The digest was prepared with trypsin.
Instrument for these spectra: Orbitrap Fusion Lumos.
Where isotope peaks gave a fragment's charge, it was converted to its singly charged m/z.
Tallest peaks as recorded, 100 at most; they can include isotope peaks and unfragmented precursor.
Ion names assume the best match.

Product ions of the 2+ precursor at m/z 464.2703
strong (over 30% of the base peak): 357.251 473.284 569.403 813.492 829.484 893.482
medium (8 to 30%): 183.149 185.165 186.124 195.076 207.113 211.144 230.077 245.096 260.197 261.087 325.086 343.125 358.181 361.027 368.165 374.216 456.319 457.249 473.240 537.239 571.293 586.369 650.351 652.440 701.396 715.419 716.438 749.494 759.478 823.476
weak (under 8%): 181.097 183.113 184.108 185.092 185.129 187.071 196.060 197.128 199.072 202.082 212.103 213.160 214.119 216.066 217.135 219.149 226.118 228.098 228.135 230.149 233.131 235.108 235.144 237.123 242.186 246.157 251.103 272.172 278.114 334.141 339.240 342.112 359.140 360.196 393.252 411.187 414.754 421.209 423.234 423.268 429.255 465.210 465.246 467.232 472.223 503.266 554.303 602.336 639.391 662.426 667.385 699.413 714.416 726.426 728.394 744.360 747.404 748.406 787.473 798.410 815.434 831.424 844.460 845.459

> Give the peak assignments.
y2 (260.197); y3 (357.251); y4 (456.319); y5 (569.403); y6 (716.438); y7 (813.492); b2 (212.103); b3 (359.140); b4 (472.223); b5 (571.293); y2-H2O (242.186); y3-H2O (339.240); y6-CH4SO (652.440); y6-NH3 (699.413); y7-CH4SO (749.494); b2-NH3 (195.076); b3-NH3 (342.112); a2 (184.108); int. PM[Oxidation]I (358.181); int. M[Oxidation]IV (360.196); int. PM[Oxidation]IV (457.249); int. PM[Oxidation]IVP (554.303); int. PM[Oxidation]IVPL (667.385)

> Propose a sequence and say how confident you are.
NPM[Oxidation]IVPLK (0.99)

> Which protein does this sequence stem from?
Ribosome biogenesis protein ERB1 (ERB1, Q04660), residues 761 to 768.

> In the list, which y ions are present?
y2, y3, y4, y5, y6 and y7.

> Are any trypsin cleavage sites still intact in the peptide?
Missed sites: 0.

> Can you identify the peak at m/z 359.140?
What appears at m/z 359.140 is b3, namely the first 3 residues (NPM), charge 1+.